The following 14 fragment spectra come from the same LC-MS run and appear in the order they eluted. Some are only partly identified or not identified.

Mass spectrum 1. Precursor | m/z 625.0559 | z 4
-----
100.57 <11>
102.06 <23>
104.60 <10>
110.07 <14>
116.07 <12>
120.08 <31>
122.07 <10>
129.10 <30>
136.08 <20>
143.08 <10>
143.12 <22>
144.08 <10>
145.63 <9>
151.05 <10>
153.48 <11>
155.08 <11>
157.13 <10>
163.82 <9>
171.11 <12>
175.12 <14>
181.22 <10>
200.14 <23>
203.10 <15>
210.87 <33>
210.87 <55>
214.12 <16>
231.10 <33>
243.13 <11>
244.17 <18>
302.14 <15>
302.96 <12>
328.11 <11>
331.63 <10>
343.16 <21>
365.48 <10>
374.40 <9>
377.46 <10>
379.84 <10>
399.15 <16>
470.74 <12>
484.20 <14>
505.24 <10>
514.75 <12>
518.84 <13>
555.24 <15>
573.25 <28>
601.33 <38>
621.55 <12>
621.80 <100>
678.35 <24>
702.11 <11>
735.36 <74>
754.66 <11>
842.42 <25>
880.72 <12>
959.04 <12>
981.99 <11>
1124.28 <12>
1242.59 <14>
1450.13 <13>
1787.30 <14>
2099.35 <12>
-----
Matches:
  TEAAEALENVNLPDDAKDPEISR | 90%
Mass error: -1.4 ppm; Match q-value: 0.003; Precursor neutral mass: 2496.194 Da; Order taken from the database: T1-E2, A4-A6, L7-V10, P13-D18, P19-S22
Fragment assignments: 102.06 E immonium; 175.12 y1; 203.10 a2; 231.10 b2; 302.14 b3; 328.11 PDD internal; 343.16 ENV internal; 399.15 PDDA internal; 484.20 b5-H2O; 555.24 b6-H2O; 573.25 b6; 601.33 y5; 621.80 y11 2+; 678.35 y12 2+; 735.36 y13 2+; 1242.59 y11

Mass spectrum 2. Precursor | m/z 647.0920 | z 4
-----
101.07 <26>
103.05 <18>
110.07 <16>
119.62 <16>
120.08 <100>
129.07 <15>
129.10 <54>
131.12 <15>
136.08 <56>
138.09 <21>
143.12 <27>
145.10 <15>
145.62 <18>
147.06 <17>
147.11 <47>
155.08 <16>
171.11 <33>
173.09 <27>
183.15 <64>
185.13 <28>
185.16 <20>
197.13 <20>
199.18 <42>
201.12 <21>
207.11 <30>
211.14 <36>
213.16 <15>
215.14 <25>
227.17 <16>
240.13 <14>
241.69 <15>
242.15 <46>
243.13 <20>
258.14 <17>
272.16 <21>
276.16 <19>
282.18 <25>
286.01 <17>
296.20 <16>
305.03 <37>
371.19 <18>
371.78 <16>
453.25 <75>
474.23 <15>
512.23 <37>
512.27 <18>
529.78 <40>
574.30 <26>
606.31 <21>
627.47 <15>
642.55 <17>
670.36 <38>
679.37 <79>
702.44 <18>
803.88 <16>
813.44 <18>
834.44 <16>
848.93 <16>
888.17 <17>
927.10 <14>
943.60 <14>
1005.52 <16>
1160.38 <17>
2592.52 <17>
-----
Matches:
  AGIEITDIC[+71.0371]LQPLAAGSAALSKDEK | 90%
Precursor neutral mass: 2584.339 Da
Fragment assignments: 101.07 a2; 129.07 b2; 129.10 y1-H2O; 147.11 y1; 242.15 b3; 258.14 y2-H2O; 272.16 ALS internal; 276.16 y2; 282.18 PLA internal; 371.19 b4; 453.25 y14 3+; 529.78 y11-H2O 2+; 574.30 y12 2+; 606.31 y5; 670.36 y14-H2O 2+; 679.37 y14 2+; 813.44 b8; 1005.52 y10

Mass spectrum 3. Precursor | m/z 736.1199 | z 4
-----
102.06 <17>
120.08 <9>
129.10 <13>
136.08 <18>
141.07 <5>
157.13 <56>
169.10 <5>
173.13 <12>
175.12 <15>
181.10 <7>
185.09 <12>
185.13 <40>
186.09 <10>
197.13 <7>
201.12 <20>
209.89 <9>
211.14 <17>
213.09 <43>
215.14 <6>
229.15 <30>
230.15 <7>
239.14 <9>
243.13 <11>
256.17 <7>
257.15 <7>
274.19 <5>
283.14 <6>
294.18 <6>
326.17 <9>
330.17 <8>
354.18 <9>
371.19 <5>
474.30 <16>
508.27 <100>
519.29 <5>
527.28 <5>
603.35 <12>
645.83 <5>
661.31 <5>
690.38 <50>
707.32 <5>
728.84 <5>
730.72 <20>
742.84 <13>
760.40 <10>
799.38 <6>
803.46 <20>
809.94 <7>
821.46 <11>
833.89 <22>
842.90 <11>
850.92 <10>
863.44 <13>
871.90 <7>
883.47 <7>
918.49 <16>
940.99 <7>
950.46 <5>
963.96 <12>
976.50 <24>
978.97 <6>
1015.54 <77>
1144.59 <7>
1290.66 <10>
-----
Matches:
  AIADGVQQTEHGNYLSLEPDISESIVR | 99%
Mass error: +1.4 ppm; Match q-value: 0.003; Precursor neutral mass: 2940.450 Da; Order taken from the database: A1-I2, G5-V6, Q7-N13, S24-I25
Fragment assignments: 102.06 E immonium; 136.08 Y immonium; 157.13 a2; 173.13 LS-CO internal; 175.12 y1; 185.09 PD-CO internal; 185.13 b2; 201.12 LS internal; 213.09 PD internal; 215.14 LE-CO internal; 243.13 LE internal; 256.17 b3; 274.19 y2; 326.17 PDI internal; 330.17 SLE internal; 371.19 b4; 474.30 y4; 508.27 y9 2+; 527.28 b6; 603.35 y5; 661.31 b13 2+; 690.38 y6; 742.84 b14 2+; 799.38 b15 2+; 803.46 y7; 833.89 b16-H2O 2+; 842.90 b16 2+; 918.49 y8; 963.96 b18 2+; 1015.54 y9; 1144.59 y10

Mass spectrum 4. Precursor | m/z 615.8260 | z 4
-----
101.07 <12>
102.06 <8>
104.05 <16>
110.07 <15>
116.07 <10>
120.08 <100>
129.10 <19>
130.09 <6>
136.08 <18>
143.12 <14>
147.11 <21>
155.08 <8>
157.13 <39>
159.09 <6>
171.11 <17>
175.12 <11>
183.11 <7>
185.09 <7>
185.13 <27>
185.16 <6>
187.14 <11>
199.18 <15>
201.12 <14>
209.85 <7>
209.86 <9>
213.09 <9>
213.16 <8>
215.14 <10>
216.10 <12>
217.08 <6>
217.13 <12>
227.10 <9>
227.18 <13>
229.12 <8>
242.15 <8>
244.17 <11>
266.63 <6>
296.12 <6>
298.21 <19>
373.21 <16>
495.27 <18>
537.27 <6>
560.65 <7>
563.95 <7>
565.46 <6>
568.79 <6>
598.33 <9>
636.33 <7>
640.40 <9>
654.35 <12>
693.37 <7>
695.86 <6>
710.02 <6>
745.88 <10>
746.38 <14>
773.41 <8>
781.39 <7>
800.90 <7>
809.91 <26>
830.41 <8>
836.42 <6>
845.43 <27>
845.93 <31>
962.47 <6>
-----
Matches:
  ALILQTMAGATDM[+15.9949]LLQSGKQPEK | 90%
Mass error: -0.6 ppm; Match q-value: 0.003; Precursor neutral mass: 2459.275 Da; Order taken from the database: A1-L2, L4-T6, T11-Q16, S17-Q20, P21-E22
Fragment assignments: 101.07 Q immonium; 102.06 E immonium; 104.05 M immonium; 129.10 y1-H2O; 130.09 y1-NH3; 147.11 y1; 157.13 a2; 185.13 b2; 298.21 b3; 373.21 y3; 563.95 y16 3+; 640.40 b6; 745.88 y13 2+; 746.38 y13 2+ 13C; 773.41 y7; 781.39 y14 2+; 800.90 y15-H2O 2+; 809.91 y15 2+; 836.42 y16-H2O 2+; 845.43 y16 2+; 845.93 y16 2+ 13C

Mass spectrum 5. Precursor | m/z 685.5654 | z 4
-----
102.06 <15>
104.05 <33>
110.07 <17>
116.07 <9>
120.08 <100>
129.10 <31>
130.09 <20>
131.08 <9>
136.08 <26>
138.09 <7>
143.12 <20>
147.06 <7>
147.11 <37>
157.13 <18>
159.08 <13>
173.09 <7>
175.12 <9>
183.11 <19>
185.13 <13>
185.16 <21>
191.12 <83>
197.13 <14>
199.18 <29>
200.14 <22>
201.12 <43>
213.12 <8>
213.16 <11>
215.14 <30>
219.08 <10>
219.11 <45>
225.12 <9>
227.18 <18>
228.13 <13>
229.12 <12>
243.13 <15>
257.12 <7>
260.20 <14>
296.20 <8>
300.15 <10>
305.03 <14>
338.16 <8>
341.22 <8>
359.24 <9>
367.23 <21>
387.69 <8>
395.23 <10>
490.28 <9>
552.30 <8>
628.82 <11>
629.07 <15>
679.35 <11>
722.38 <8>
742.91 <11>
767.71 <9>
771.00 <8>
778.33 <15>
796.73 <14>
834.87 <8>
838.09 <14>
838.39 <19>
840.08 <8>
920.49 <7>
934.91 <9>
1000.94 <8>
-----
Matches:
  ELGIAANAMEALC[+71.0371]DQKDEM[+15.9949]EMIAR | 85%
Precursor neutral mass: 2738.232 Da
Fragment assignments: 102.06 a1; 104.05 M immonium; 175.12 y1; 215.14 a2; 225.12 b2-H2O; 243.13 b2; 300.15 b3; 359.24 y3; 395.23 b4-H2O; 490.28 y4; 722.38 b8-H2O; 778.33 y12 2+; 834.87 y13 2+; 934.91 y15 2+

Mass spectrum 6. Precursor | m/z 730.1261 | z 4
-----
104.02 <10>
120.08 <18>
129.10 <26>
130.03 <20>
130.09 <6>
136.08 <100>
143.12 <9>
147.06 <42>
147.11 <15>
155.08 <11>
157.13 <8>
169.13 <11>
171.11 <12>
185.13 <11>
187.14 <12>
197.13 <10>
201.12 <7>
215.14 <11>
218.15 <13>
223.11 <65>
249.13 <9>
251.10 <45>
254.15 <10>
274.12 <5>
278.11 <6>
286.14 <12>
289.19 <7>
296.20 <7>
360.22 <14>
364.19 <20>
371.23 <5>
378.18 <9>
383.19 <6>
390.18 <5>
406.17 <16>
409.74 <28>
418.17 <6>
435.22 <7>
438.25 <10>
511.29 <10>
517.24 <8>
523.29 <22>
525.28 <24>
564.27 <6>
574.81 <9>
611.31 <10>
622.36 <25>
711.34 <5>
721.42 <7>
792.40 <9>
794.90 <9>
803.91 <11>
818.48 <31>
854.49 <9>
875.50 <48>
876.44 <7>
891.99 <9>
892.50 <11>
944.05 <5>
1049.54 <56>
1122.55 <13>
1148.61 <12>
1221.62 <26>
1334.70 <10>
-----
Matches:
  SYLAEFKPDAVIGTGGYVC[+71.0371]GPVVYAAAK | 90%
Precursor neutral mass: 2916.475 Da
Fragment assignments: 120.08 F immonium; 129.10 y1-H2O; 130.09 y1-NH3; 136.08 Y immonium; 143.12 AV-CO internal; 147.11 y1; 155.08 GP internal; 157.13 LA-CO internal; 169.13 PV-CO internal; 171.11 AV internal; 185.13 LA internal; 197.13 PV internal; 201.12 y2-NH3; 218.15 y2; 223.11 a2; 251.10 b2; 254.15 GPV internal; 274.12 VC[+71.0371] internal; 278.11 GGY internal; 286.14 DAV internal; 289.19 y3; 296.20 PVV internal; 360.22 y4; 364.19 b3; 371.23 VIGT internal; 383.19 PDAV internal; 409.74 y8 2+; 435.22 b4; 438.25 y9 2+; 523.29 y5; 525.28 y10 2+; 564.27 b5; 574.81 y11 2+; 611.31 b11 2+; 622.36 y6; 711.34 b6; 721.42 y7; 792.40 y16 2+; 794.90 b16-H2O 2+; 803.91 b16 2+; 818.48 y8; 875.50 y9; 876.44 b17-H2O 2+; 1049.54 y10; 1122.55 b10; 1148.61 y11; 1221.62 b11; 1334.70 b12

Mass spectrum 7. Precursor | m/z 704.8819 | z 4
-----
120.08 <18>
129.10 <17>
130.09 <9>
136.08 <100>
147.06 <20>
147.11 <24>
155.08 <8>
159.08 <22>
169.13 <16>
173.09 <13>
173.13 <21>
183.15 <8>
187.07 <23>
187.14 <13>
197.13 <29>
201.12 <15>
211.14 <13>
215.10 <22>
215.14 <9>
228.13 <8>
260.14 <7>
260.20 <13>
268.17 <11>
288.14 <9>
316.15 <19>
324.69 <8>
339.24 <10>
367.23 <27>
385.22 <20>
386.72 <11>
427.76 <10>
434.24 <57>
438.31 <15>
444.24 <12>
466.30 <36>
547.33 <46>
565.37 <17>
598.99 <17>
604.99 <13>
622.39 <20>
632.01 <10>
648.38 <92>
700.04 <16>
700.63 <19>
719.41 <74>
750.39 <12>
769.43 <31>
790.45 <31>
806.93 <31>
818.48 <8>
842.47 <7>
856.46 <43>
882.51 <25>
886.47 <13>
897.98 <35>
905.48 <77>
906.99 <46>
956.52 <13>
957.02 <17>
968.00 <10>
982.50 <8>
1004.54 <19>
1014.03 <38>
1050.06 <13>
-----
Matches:
  VPLGVVGM[+15.9949]IYEARPNVTVDAATLC[+71.0371]LK | 70%
  PVLGVVGM[+15.9949]IYEARPNVTVDAATLC[+71.0371]LK | 20%
The order of two neighbouring residues is in doubt.
Precursor neutral mass: 2815.498 Da
Fragment assignments under the best match: 129.10 y1-H2O; 130.09 y1-NH3; 136.08 Y immonium; 147.11 y1; 155.08 AT-H2O internal; 159.08 DA-CO internal; 169.13 a2; 173.09 AT internal; 173.13 VT-CO internal; 183.15 PL-CO internal; 187.07 DA internal; 187.14 TL-CO internal; 197.13 b2; 201.12 VT internal; 211.14 PL internal; 215.10 VD internal; 215.14 TL internal; 260.14 LC[+71.0371]-CO internal; 260.20 y2; 268.17 PLG internal; 288.14 LC[+71.0371] internal; 316.15 TVD internal; 324.69 y5 2+; 339.24 a4; 367.23 b4; 386.72 y7-H2O 2+; 434.24 y3; 438.31 a5; 444.24 y8-H2O 2+; 466.30 b5; 547.33 y4; 565.37 b6; 622.39 b7; 648.38 y5; 700.63 precursor-NH3 4+; 719.41 y6; 769.43 b8; 790.45 y7; 806.93 b15 2+; 856.46 b16 2+; 882.51 b9; 886.47 y16 2+; 897.98 b17-H2O 2+; 905.48 y8; 906.99 b17 2+; 956.52 b18 2+; 957.02 b18 2+ 13C; 968.00 y17 2+; 1004.54 y9; 1014.03 b19 2+

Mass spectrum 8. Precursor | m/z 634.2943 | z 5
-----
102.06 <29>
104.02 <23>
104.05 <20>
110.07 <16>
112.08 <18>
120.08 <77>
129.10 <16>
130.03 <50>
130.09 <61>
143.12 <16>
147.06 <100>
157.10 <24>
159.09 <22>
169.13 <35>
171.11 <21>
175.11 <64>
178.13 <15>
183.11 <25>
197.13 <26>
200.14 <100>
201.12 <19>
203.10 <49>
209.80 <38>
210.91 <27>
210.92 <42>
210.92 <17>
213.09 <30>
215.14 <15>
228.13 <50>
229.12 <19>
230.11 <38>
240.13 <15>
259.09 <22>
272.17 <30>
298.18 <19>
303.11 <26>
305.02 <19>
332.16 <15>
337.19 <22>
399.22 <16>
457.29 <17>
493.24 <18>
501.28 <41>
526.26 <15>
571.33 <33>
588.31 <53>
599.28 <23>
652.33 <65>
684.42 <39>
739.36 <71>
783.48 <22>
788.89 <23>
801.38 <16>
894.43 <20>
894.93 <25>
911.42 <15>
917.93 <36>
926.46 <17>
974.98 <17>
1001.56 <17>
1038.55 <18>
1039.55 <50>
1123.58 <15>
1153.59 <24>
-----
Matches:
  TTPVTWDMNC[+71.0371]LEEVC[+71.0371]GAC[+71.0371]SMVINGKPR | 90%
Precursor neutral mass: 3166.435 Da
Fragment assignments: 102.06 E immonium; 104.05 M immonium; 159.09 W immonium; 175.11 a2; 203.10 b2; 272.17 y2; 298.18 TPV internal; 303.11 C[+71.0371]GA internal; 399.22 b4; 457.29 y4; 493.24 y13 3+; 501.28 y9 2+; 526.26 y14 3+; 571.33 y5; 588.31 y10 2+; 599.28 PVTWD internal; 652.33 y12 2+; 684.42 y6; 739.36 y13 2+; 783.48 y7; 788.89 y14 2+; 801.38 b7; 917.93 y16 2+; 1001.56 y9

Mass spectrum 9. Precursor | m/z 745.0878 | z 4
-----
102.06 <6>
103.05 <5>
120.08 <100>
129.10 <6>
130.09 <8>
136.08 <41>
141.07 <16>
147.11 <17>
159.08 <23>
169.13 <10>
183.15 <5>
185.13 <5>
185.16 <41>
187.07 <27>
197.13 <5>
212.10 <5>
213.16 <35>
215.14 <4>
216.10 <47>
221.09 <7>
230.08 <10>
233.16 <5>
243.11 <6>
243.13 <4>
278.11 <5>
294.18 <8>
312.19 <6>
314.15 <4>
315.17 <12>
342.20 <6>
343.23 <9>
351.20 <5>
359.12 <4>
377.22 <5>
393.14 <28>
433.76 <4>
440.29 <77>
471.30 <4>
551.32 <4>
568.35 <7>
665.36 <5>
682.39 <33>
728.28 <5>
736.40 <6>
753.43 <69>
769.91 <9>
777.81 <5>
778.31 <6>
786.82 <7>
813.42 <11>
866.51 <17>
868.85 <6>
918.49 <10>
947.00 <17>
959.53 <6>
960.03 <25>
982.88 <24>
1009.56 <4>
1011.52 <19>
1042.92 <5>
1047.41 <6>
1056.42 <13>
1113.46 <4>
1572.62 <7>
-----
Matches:
  GEGDSPWEHFDDTVYGGDFLANQPPVK | 90%
Mass error: +0.6 ppm; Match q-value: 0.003; Precursor neutral mass: 2976.322 Da; Order taken from the database: G1-E2, G3-D4, S5-V14, Y15-D18, P25-V26
Fragment assignments: 102.06 E immonium; 120.08 F immonium; 129.10 y1-H2O; 130.09 y1-NH3; 136.08 Y immonium; 147.11 y1; 159.08 a2; 169.13 PV-CO internal; 185.13 LA internal; 187.07 b2; 197.13 PV internal; 216.10 a3; 221.09 YG internal; 230.08 GGD internal; 243.11 NQ internal; 278.11 YGG internal; 294.18 PPV internal; 314.15 ANQ internal; 343.23 y3; 359.12 b4; 377.22 y7 2+; 393.14 YGGD internal; 433.76 y8 2+; 440.29 y4; 551.32 y5-NH3; 568.35 y5; 665.36 y6-NH3; 682.39 y6; 728.28 b13-H2O 2+; 736.40 y7-NH3; 753.43 y7; 777.81 b14-H2O 2+; 778.31 b14-H2O 2+ 13C; 786.82 b14 2+; 866.51 y8; 982.88 b18 2+; 1047.41 b19-H2O 2+; 1056.42 b19 2+; 1572.62 b14

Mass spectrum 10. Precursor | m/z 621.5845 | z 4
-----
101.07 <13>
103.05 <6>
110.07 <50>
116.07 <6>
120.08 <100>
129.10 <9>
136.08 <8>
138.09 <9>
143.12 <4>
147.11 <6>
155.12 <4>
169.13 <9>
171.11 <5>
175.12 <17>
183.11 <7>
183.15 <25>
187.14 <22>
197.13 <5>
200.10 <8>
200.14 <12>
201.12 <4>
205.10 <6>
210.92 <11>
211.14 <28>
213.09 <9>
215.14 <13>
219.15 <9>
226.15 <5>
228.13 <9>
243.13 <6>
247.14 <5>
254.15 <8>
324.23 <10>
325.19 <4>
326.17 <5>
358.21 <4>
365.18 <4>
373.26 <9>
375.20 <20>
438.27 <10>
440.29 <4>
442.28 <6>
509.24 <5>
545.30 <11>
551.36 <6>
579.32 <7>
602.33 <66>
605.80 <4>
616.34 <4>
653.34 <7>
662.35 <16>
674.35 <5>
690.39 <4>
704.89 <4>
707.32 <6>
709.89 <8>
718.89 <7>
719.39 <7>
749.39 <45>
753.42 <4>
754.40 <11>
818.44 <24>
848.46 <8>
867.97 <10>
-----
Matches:
  IPIFGVC[+71.0371]LGHQSIAQVFGGDVVR | 90%
Precursor neutral mass: 2482.309 Da
Fragment assignments: 101.07 Q immonium; 110.07 H immonium; 120.08 F immonium; 143.12 LG-CO internal; 171.11 LG internal; 175.12 y1; 183.11 SI-H2O internal; 183.15 a2; 200.10 AQ internal; 200.14 QV-CO internal; 201.12 SI internal; 205.10 FG internal; 211.14 b2; 219.15 VF-CO internal; 228.13 QV internal; 247.14 VF internal; 324.23 b3; 358.21 PIF internal; 373.26 y3; 375.20 y7 2+; 545.30 y5; 602.33 y6; 653.34 b12-H2O 2+; 662.35 b12 2+; 709.89 b13-H2O 2+; 718.89 b13 2+; 719.39 b13 2+ 13C; 749.39 y7; 754.40 b14 2+; 818.44 b15 2+; 848.46 y8; 867.97 b16 2+

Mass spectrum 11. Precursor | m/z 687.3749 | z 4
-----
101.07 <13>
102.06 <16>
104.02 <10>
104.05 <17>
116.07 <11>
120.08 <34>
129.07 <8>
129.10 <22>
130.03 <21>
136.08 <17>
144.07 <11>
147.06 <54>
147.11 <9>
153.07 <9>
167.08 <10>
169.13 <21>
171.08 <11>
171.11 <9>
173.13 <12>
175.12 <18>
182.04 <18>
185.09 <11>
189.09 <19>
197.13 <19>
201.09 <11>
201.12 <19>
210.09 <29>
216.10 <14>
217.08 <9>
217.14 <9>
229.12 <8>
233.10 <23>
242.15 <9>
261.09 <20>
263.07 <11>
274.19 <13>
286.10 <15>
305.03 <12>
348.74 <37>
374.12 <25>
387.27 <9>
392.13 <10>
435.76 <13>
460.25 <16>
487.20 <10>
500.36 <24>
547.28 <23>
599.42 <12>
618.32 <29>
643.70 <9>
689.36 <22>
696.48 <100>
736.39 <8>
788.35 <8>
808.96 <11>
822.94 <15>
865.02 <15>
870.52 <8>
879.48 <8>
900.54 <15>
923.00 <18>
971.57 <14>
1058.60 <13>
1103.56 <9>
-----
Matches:
  LGSNAGIIGTLVLAHQALQAEAASGEVR | 90%
Mass error: -2.5 ppm; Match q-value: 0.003; Precursor neutral mass: 2745.470 Da; Order taken from the database: L1-G2, S3-A17, L18-E21, G25-E26
Fragment assignments: 101.07 Q immonium; 102.06 E immonium; 171.11 b2; 175.12 y1; 274.19 y2; 460.25 y4; 547.28 y5; 618.32 y6; 689.36 y7; 808.96 b17 2+; 923.00 y18-H2O 2+

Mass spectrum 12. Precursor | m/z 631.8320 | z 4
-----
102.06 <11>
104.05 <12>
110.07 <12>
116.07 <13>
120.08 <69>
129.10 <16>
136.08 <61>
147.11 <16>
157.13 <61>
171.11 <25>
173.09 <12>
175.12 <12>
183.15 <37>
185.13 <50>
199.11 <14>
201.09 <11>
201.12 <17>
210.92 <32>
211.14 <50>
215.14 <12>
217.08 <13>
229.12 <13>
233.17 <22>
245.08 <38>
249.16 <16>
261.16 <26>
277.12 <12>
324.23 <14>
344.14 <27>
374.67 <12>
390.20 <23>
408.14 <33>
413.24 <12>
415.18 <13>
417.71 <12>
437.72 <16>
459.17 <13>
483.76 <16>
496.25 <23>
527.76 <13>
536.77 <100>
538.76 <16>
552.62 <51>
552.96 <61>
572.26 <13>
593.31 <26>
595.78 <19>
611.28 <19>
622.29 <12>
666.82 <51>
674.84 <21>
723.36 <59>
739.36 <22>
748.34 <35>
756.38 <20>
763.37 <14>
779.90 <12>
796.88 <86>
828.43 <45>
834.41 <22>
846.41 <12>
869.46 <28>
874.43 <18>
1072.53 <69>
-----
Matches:
  ALLDDLDIPIIAANGGTIHDTGYR | 99%
Mass error: +0.8 ppm; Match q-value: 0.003; Precursor neutral mass: 2523.299 Da; Order taken from the database: A1-L2, L3-D4, D5-D7, G15-I18, T21-Y23
Fragment assignments: 110.07 H immonium; 136.08 Y immonium; 157.13 a2; 175.12 y1; 185.13 b2; 324.23 IPI internal; 344.14 LDD internal; 374.67 y6 2+; 413.24 b4; 459.17 DDLD internal; 496.25 y4; 538.76 y10 2+; 552.62 y16 3+; 552.96 y16 3+ 13C; 595.78 y11 2+; 611.28 y5; 622.29 y12-H2O 2+; 666.82 y13 2+; 723.36 y14 2+; 748.34 y6; 756.38 b7; 779.90 y15 2+; 828.43 y16 2+; 869.46 b8

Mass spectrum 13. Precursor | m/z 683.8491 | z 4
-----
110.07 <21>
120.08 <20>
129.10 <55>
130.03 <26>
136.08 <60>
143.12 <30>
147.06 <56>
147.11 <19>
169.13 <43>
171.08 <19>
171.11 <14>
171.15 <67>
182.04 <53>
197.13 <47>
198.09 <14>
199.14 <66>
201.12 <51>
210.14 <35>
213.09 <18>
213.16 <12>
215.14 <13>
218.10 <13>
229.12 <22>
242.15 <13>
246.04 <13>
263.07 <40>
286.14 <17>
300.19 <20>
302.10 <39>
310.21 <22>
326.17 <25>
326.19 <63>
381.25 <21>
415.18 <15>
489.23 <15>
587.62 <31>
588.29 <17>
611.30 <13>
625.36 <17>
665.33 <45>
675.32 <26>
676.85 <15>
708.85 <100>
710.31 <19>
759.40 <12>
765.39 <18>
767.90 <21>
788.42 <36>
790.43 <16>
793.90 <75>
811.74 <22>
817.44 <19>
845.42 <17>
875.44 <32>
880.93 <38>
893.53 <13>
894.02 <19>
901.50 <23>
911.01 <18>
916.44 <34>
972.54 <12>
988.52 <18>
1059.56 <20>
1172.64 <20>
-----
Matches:
  VVTPDLYIAC[+71.0371]GISGAIQHLAGM[+15.9949]SNSK | 90%
Precursor neutral mass: 2731.367 Da
Fragment assignments: 110.07 H immonium; 129.10 y1-H2O; 136.08 Y immonium; 143.12 GI-CO internal; 147.11 y1; 171.11 GI internal; 171.15 a2; 199.14 b2; 201.12 VT internal; 213.09 PD internal; 229.12 DL internal; 242.15 IQ internal; 300.19 b3; 326.17 PDL internal; 489.23 PDLY internal; 587.62 y17 3+; 611.30 y18 3+; 625.36 b6; 665.33 y13 2+; 676.85 y14-CH4SO 2+; 708.85 y14 2+; 710.31 y7; 759.40 y8-CH4SO; 765.39 y15 2+; 788.42 b7; 793.90 y16 2+; 811.74 y23 3+; 845.42 y24 3+; 880.93 y17 2+; 901.50 b8; 916.44 y18 2+; 972.54 b9

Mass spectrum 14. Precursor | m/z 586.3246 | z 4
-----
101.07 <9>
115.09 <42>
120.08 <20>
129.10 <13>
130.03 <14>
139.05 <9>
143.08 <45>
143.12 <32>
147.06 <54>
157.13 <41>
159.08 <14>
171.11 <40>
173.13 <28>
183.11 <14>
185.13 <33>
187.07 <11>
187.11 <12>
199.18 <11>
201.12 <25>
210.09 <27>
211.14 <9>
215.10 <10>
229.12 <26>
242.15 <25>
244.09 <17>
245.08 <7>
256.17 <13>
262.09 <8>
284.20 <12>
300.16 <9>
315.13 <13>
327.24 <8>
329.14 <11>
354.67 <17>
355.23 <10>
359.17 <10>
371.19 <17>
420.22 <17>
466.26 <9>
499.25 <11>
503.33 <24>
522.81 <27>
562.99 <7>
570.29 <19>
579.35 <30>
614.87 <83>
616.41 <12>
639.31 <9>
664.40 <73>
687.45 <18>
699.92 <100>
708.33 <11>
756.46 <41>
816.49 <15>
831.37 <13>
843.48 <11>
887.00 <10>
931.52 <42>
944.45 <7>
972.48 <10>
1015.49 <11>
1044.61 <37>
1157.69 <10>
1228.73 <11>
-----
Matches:
  AALDAGASC[+71.0371]LAVAILDEAISLRK | 90%
Precursor neutral mass: 2341.269 Da
Fragment assignments: 115.09 a2; 129.10 y1-H2O; 143.08 b2; 143.12 AV-CO internal; 157.13 AL-CO internal; 159.08 AS internal; 171.11 AV internal; 173.13 IS-CO internal; 183.11 IS-H2O internal; 185.13 AL internal; 187.07 DA internal; 201.12 IS internal; 229.12 LD internal; 242.15 AVA internal; 244.09 DAG internal; 245.08 DE internal; 256.17 b3; 262.09 SC[+71.0371] internal; 284.20 LAV internal; 300.16 ALD internal; 315.13 DAGA internal; 355.23 LAVA internal; 359.17 C[+71.0371]LA internal; 371.19 b4; 466.26 y8 2+; 499.25 b6; 503.33 y4; 522.81 y9 2+; 570.29 b7; 579.35 y10 2+; 614.87 y11 2+; 616.41 y5; 639.31 b8-H2O; 664.40 y12 2+; 687.45 y6; 699.92 y13 2+; 756.46 y14 2+; 816.49 y7; 831.37 b9; 843.48 y15 2+; 887.00 y16 2+; 931.52 y8; 944.45 b10; 1015.49 b11; 1044.61 y9; 1157.69 y10; 1228.73 y11

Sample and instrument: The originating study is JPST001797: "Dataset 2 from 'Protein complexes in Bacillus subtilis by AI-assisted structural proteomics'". Sampled organism(s): Bacillus subtilis subsp. subtilis str. 168. Recorded for this sample: strain: 168; material: cell debris (insoluble fraction); treatment: in-cell crosslinking with DSSO; fraction: SCX 2, SEC 7. Protease: trypsin. MS used: Q Exactive HF.